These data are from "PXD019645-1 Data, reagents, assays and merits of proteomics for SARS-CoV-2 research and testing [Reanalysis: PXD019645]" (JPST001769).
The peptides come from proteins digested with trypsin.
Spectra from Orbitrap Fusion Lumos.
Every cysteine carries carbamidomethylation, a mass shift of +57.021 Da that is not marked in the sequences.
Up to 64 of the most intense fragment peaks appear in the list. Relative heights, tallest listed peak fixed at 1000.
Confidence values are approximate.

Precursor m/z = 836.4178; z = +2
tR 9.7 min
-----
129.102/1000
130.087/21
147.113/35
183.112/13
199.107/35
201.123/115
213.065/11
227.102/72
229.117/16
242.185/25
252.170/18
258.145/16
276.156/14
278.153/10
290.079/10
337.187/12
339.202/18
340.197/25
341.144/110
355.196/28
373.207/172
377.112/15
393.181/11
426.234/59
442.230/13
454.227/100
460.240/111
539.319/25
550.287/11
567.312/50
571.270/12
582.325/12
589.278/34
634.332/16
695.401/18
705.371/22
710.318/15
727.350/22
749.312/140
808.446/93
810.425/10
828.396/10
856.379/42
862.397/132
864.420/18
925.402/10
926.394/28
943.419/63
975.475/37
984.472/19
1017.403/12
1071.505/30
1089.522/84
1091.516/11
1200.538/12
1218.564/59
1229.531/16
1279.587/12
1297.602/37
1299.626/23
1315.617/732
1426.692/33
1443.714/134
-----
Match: DLKPENILCESPEK
Reliability: high
Runners-up: none
Precursor error: +1.5 ppm
Explained intensity: 84%
Precursor neutral mass: 1670.821 Da
Order taken from the database: D1-L2
Peak identities:
- y(1), 147.113
- y(2), 276.156
- y(3), 373.207
- y(4), 460.240
- y(5), 589.278
- y(6), 749.312
- y(7), 862.397
- y(8), 975.475
- y(9), 1089.522
- y(10), 1218.564
- y(11), 1315.617
- y(12), 1443.714
- b(2), 229.117
- b(7), 810.425
- b(11), 1299.626
- y(1)-H2O, 129.102
- y(1)-NH3, 130.087
- y(2)-H2O, 258.145
- y(3)-H2O, 355.196
- y(4)-H2O, 442.230
- y(5)-H2O, 571.270
- y(9)-H2O, 1071.505
- y(11)-H2O, 1297.602
- y(12)-NH3, 1426.692
- b(3)-H2O, 339.202
- a(2), 201.123
- int(PE-CO), 199.107
- int(PE), 227.102
- int(LK), 242.185
- int(CE), 290.079
- int(PEN), 341.144
- int(CES), 377.112
- int(PENI), 454.227
- int(PENIL), 567.312